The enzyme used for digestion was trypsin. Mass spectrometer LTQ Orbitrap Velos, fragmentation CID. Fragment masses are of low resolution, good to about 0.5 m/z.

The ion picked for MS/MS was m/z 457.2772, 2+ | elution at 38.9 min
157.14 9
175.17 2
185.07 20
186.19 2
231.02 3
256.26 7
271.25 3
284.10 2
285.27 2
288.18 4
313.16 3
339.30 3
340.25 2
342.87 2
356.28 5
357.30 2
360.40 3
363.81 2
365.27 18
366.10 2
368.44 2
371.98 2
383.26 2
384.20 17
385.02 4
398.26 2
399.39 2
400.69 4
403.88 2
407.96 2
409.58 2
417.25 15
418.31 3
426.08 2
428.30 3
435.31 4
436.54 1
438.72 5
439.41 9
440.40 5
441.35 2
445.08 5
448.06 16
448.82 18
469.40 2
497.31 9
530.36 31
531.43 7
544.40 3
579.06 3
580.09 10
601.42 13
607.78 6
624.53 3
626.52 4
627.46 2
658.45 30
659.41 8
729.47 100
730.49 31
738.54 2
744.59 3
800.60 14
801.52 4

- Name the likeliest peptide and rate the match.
  LAAGAIELR
Probability correct: 99%
Runners-up: none

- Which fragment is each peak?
  157.14	a2+ or y1-H2O+
175.17	y1+
185.07	b2+
256.26	b3+
271.25	y2-NH3+
285.27	a4+
288.18	y2+
313.16	b4+
365.27	y7++
384.20	b5+
385.02	b5+ iso1
417.25	y3+
418.31	y3+ iso1
448.06	p-H2O++
497.31	b6+
530.36	y4+
531.43	y4+ iso1
601.42	y5+
626.52	b7+
627.46	b7+ iso1
658.45	y6+
659.41	y6+ iso1
729.47	y7+
730.49	y7+ iso1
800.60	y8+
801.52	y8+ iso1